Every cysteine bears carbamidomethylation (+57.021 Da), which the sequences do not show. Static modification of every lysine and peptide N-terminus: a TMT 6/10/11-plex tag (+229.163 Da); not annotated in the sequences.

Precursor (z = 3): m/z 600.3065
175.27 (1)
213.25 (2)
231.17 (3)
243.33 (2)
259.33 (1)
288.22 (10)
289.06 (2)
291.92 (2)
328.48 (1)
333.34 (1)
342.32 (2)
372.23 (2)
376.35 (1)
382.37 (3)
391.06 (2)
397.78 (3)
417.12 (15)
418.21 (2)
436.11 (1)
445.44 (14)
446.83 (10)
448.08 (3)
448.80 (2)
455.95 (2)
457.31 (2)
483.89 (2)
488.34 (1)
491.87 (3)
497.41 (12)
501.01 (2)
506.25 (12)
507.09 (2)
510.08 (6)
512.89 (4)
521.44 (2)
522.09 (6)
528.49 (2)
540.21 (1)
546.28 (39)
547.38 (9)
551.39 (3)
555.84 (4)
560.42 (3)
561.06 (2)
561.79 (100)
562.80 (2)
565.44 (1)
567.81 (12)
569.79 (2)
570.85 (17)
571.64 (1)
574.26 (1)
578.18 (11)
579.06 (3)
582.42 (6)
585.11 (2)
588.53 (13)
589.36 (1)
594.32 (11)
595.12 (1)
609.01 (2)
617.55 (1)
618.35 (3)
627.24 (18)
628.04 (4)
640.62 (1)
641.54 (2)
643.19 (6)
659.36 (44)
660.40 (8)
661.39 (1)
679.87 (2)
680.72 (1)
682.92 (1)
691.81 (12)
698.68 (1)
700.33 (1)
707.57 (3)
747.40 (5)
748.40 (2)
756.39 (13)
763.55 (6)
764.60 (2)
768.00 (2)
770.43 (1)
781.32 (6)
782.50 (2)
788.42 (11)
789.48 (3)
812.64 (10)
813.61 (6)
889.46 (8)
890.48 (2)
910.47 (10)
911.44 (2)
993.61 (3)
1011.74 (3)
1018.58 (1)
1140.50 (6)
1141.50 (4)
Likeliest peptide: GLS[Phospho]LTETELEELR (95%)
Modified residues: phosphorylation on S3
Share of listed intensity explained: 71%
Taxon: Mus musculus
Observed mass: 1797.898 Da
Residues whose order the peaks leave open: G1-L4, L12-R13
Annotation: 561.79 (b_8-H2O^2) | 659.36 (y_5) | 546.28 (y_4) | 627.24 (b_9^2) | 570.85 (b_8^2) | 417.12 (y_3) | 445.44 (y_7^2) | 756.39 (b_11^2) | 497.41 (b_7-H2O^2) | 567.81 (precursor-H3PO4^3) | 506.25 (b_7^2) | 594.32 (precursor-H2O^3) | 788.42 (y_6) | 578.18 (b_9-H3PO4^2) | 910.47 (b_6) | 288.22 (y_2) | 446.83 (b_6-H2O^2) | 547.38 (y_4 iso1) | 660.40 (y_5 iso1) | 889.46 (y_7) | 781.32 (b_5) | 1140.50 (b_8) | 582.42 (b_4-H3PO4) | 747.40 (b_11-H2O^2) | 1141.50 (b_8 iso1) | 707.57 (b_11-H3PO4^2) | 618.35 (b_9-H2O^2) | 560.42 (y_9^2) | 789.48 (y_6 iso1) | 418.21 (y_3 iso1) | 455.95 (b_6^2) | 911.44 (b_6 iso1) | 782.50 (b_5 iso1) | 890.48 (y_7 iso1)

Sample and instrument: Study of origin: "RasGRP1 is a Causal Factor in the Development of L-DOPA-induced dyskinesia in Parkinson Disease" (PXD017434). Sample organism: Mus musculus. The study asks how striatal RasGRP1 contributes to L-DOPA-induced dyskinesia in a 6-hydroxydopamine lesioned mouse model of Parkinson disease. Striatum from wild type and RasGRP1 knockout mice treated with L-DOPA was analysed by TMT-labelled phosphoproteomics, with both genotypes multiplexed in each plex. The sample was digested using trypsin. Acquisition: CID on Orbitrap Fusion. Fragment m/z values are accurate only to about 0.5.